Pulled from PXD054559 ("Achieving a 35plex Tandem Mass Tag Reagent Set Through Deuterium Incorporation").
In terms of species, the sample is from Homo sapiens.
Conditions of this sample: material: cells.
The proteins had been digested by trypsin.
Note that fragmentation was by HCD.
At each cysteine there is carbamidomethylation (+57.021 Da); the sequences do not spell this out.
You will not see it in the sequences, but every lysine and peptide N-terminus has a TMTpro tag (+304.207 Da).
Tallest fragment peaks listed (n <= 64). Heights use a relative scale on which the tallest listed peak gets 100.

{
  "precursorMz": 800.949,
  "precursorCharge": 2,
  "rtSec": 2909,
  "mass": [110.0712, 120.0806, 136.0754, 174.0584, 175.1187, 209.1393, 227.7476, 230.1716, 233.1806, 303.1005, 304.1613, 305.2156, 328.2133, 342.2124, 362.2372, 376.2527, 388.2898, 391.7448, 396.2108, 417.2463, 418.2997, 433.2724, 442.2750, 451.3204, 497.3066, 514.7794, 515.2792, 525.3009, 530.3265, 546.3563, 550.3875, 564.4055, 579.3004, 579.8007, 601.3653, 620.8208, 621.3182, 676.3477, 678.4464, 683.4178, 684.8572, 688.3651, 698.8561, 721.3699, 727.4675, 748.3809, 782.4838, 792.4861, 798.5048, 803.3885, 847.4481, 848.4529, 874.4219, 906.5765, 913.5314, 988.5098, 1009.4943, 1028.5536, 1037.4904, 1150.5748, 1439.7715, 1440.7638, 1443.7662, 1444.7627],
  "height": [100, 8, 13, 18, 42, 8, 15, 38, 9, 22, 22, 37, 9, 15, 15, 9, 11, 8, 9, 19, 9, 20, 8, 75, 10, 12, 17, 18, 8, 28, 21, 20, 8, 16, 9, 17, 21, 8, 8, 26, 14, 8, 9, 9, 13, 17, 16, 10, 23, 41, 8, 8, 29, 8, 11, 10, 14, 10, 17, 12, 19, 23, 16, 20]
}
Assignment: GYYDAYLK
Certainty: 99%
Also possible: none
Modified residues: only the fixed ones
Elemental formula: C64[13C]14H115N11[15N]4O20
Intensity explained: 31%
Backbone bonds with an ion: 7 of 7
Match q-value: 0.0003
Protein match: 5-formyltetrahydrofolate cyclo-ligase (MTHFS, P49914)
Neutral mass: 1599.883 Da
Residues whose order the peaks leave open: none
Marked peaks: imm. Y at 136.0754, cleaved tag at 305.2156, b_1 at 362.2372, y_1 at 451.3204, a_2 at 497.3066, b_2 at 525.3009, y_2 at 564.4055, b_3 at 688.3651, y_3 at 727.4675, y_4 at 798.5048, b_4 at 803.3885, b_5 at 874.4219, y_5 at 913.5314, a_6 at 1009.4943, b_6 at 1037.4904, b_7 at 1150.5748
Likely interfering peptide: QLHVMDETHVINQVK (3+, m/z 800.46): b_2 at 546.3563, y_2 at 550.3875, y_3 at 678.4464, b_3 at 683.4178, b_4 at 782.4838, y_4 at 792.4861, b_6 at 1028.5536